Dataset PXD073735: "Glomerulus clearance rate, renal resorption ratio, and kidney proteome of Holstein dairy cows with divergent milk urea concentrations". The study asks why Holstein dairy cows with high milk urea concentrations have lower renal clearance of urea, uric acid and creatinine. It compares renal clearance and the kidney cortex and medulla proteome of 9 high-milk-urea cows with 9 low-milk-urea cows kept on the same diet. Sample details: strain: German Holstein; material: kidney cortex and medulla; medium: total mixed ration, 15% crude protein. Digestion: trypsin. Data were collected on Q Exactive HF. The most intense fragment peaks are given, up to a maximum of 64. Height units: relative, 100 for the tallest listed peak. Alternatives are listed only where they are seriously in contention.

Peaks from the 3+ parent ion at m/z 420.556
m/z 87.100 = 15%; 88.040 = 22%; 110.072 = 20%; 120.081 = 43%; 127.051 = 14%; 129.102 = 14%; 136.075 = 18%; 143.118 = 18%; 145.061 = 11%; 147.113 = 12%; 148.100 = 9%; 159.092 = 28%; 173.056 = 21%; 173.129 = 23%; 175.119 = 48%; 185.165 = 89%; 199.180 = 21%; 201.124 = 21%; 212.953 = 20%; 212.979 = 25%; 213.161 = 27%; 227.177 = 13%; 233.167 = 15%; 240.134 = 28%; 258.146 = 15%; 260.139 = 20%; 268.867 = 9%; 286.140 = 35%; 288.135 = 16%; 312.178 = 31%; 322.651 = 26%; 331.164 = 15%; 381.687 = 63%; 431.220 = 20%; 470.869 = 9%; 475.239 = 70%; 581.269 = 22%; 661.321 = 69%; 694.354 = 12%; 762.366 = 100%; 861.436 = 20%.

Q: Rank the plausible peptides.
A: DGLLVTWYHR
Probability correct: 99%
Could also be: nothing close

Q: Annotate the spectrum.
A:
* 88.040 = a1
* 110.072 = imm. H
* 136.075 = imm. Y
* 145.061 = a2
* 159.092 = imm. W
* 173.056 = b2
* 173.129 = VT-CO internal
* 175.119 = y1
* 185.165 = LV-CO internal
* 199.180 = LL-CO internal
* 201.124 = VT internal
* 213.161 = LV internal
* 227.177 = LL internal
* 258.146 = a3
* 260.139 = TW-CO internal
* 286.140 = b3
* 288.135 = TW internal
* 312.178 = y2
* 322.651 = y4-NH3++
* 331.164 = y4++
* 381.687 = y5++
* 431.220 = y6++
* 475.239 = y3
* 661.321 = y4
* 762.366 = y5
* 861.436 = y6

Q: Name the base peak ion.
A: m/z 762.366 is identified as y5, representing the last 5 residues (TWYHR), charge 1+.

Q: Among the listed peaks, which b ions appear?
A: b2 and b3.

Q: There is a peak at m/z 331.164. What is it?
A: At m/z 331.164: y4++, corresponding to the last 4 residues (WYHR), charge 2+.

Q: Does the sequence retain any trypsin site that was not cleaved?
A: No site was missed.